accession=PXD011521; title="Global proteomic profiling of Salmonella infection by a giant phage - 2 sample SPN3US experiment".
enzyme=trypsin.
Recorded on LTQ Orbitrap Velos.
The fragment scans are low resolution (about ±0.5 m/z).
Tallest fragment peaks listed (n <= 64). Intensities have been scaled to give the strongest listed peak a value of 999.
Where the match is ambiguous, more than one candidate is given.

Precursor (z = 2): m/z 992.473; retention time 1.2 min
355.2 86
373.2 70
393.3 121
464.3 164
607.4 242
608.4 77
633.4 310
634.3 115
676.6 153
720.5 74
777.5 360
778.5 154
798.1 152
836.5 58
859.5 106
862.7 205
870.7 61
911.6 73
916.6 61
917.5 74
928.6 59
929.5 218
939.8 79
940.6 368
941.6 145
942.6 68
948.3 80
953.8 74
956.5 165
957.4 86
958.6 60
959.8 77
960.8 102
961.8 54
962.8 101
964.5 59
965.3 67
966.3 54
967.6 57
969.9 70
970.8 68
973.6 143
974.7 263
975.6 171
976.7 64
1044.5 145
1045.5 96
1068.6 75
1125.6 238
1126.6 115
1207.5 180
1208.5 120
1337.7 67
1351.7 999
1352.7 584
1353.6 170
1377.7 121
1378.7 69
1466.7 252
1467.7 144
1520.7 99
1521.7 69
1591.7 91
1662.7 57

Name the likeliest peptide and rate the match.
FIEQDPEGQYGLE(me)AAFR (prob. 90%)

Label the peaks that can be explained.
  393.3 y3+
  464.3 y4+
  607.4 y5+
  720.5 y6+
  777.5 y7+
  940.6 y8+
  1068.6 y9+
  1125.6 y10+
  1351.7 y12+
  676.6 y12++
  1466.7 y13+
  798.1 y14++
  862.7 y15++
  633.4 b5+
  859.5 b7+
  916.6 b8+
  1044.5 b9+
  1207.5 b10+
  1377.7 b12+
  1520.7 b13+
  1591.7 b14+
  1662.7 b15+
  373.2 b3-NH3+
  608.4 y5+ isotope
  634.3 b5+ isotope
  778.5 y7+ isotope
  941.6 y8+ isotope
  1045.5 b9+ isotope
  1126.6 y10+ isotope
  1208.5 b10+ isotope
  1352.7 y12+ isotope
  1378.7 b12+ isotope
  1467.7 y13+ isotope
  1521.7 b13+ isotope